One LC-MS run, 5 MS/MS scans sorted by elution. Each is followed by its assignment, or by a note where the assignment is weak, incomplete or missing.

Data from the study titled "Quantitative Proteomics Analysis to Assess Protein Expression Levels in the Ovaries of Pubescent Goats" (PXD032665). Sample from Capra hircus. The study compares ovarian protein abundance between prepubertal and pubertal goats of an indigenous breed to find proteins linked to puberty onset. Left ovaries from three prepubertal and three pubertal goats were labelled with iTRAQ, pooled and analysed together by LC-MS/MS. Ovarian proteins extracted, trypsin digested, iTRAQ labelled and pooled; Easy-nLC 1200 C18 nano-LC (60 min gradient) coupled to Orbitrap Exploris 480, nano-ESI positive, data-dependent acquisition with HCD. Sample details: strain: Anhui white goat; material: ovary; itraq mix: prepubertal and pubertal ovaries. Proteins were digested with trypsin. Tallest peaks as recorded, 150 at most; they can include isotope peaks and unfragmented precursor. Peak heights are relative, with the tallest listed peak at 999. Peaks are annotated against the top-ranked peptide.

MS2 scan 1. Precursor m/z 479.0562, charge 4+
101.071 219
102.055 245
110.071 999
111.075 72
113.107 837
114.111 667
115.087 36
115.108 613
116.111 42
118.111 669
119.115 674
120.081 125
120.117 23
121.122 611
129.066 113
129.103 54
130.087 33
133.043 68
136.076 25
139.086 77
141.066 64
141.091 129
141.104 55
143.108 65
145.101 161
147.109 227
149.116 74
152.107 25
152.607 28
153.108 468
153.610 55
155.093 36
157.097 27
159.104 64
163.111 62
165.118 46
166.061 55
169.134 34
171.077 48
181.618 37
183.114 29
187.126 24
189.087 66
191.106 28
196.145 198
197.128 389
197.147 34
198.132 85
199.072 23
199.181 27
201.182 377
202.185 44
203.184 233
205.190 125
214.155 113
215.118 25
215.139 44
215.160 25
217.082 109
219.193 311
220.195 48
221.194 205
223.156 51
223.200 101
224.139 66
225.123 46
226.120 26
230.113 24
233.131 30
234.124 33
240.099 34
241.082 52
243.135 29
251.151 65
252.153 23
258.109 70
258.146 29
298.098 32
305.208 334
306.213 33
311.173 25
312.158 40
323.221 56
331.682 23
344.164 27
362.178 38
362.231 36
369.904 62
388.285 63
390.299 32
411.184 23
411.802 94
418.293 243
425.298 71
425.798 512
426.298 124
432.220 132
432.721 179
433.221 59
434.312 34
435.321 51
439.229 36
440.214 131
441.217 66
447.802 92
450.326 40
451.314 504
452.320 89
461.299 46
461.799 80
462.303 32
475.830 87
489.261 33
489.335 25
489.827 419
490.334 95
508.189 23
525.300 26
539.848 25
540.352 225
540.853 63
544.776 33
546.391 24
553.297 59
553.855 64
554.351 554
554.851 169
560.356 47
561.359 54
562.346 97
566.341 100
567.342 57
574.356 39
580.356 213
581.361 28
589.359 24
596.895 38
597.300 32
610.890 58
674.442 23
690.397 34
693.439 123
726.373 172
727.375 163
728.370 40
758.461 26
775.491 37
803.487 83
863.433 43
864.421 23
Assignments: Imm-Q 101.071, Imm-E 102.055, tag reporter 113.107, tag reporter 114.111, tag reporter 115.108, tag reporter 116.111, tag reporter 118.111, tag reporter 119.115, tag reporter 120.117, tag reporter 121.122, intact tag 305.208, intact tag 13C 306.213, a1 390.299, b1 418.293, b2 2+ 425.798, b2 2+ 13C 426.298, y1 451.314, y1 13C 452.320, b3 2+ 489.827, b4 2+ 554.351, b4 2+ 13C 554.851, y2-H2O 562.346, y2 580.356, y2 13C 581.361, b5 2+ 610.890, y3 693.439, int. K[iTRAQ8plex]QEI 803.487
Best candidate: [iTRAQ8plex]-LK[iTRAQ8plex]QEILEK[iTRAQ8plex] [very likely]
Chemical formula: C66[13C]21H153N20[15N]3O23
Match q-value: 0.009
Order taken from the database: none

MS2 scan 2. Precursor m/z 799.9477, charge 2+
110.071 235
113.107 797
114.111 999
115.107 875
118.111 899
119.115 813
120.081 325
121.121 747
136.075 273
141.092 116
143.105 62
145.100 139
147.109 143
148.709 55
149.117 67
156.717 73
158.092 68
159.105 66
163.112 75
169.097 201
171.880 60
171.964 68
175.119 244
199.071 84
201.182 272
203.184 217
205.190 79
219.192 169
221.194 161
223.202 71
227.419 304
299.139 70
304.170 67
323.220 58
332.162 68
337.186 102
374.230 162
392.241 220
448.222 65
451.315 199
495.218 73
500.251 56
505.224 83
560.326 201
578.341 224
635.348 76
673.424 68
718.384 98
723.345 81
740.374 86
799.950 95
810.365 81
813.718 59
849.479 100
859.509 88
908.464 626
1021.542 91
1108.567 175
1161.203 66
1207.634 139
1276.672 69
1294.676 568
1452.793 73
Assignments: tag reporter 113.107, tag reporter 114.111, tag reporter 115.107, tag reporter 118.111, tag reporter 119.115, tag reporter 121.121, Imm-Y 136.075, y1-NH3 158.092, y1 175.119, int. PAPA 337.186, b1 392.241, int. PAYY 495.218, int. PAPAY 500.251, b3-H2O 560.326, b3 578.341, b4-H2O 673.424, y6-NH3 723.345, y6 740.374, b6 859.509, y8 908.464, y9 1021.542, y10 1108.567, y11 1207.634
Best candidate: [iTRAQ8plex]-SVSIPAPAYYAR [likely]

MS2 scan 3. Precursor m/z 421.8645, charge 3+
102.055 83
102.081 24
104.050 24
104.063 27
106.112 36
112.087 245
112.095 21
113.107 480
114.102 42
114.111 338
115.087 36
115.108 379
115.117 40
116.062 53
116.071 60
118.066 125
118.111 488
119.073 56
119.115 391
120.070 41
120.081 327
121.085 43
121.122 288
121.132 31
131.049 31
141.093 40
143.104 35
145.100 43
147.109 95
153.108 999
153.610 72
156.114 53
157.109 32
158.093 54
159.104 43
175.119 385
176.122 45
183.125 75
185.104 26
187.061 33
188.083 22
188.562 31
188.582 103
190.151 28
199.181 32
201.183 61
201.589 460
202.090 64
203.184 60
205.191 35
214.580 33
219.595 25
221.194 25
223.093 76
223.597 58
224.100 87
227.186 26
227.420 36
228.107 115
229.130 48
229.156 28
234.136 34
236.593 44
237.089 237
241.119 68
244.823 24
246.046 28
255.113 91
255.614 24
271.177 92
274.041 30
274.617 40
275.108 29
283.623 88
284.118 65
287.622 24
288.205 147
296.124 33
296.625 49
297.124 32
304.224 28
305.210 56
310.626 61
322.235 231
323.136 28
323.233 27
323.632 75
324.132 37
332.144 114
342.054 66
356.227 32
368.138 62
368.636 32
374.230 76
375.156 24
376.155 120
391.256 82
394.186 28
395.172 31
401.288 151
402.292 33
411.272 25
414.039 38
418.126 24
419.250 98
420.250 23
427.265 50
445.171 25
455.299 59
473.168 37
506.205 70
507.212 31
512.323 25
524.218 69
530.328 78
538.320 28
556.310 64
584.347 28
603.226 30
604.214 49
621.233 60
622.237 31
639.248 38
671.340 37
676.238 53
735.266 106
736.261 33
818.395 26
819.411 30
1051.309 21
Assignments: no ion series assigned
Best candidate: no confident match

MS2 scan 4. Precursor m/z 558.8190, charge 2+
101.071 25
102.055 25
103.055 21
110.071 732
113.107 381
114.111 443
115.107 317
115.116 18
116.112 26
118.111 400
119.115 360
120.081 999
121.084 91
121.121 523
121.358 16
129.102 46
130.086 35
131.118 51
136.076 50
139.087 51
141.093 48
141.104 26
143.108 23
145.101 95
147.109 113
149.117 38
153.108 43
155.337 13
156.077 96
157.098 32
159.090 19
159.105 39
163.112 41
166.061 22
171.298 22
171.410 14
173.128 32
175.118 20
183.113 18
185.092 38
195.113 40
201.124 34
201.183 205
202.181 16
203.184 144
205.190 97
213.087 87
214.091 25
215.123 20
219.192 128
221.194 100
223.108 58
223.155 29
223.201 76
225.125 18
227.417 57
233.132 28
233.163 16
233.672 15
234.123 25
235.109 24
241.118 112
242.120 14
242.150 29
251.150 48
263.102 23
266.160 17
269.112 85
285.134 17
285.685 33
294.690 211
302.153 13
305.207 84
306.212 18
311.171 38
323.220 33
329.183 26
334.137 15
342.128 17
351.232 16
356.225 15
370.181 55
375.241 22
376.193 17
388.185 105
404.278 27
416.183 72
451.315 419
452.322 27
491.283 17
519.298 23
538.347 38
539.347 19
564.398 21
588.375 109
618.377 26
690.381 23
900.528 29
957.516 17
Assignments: no ion series assigned
Best candidate: unassigned

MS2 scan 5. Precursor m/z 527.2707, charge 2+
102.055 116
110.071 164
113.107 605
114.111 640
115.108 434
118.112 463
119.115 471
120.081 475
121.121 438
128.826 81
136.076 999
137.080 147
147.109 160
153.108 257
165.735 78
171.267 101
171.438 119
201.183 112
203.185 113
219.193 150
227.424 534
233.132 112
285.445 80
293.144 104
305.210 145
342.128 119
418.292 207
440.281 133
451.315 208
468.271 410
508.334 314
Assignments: no ion series assigned
Best candidate: unknown